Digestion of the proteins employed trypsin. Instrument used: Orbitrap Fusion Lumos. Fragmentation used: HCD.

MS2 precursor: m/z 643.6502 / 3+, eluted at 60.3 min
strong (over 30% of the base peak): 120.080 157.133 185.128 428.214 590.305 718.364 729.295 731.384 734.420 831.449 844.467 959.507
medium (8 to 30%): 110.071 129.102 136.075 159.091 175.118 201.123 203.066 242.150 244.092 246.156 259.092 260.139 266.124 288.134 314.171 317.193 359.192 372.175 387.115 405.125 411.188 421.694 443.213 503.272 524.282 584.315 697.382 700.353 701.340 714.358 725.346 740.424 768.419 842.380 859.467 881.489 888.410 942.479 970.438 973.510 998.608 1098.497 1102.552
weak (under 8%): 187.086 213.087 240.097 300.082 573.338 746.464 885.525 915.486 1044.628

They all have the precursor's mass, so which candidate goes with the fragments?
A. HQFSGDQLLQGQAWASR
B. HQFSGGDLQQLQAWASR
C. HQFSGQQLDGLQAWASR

Answer: B
A count of matched b and y ions gives 5 for A, 12 for B and 7 for C.

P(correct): 0.99
Ions assigned: imm(H) = 110.07; imm(F) = 120.08; imm(W) = 159.09; y1 = 175.12; y4 2+ = 260.14; b2 = 266.12; b8 2+ = 421.69; y5 = 590.31; y6-H2O = 700.35; y6-NH3 = 701.34; y6 = 718.36; b7 = 729.30; y7 = 831.45; b8 = 842.38; y8-NH3 = 942.48; y8 = 959.51; b9 = 970.44; b10 = 1098.50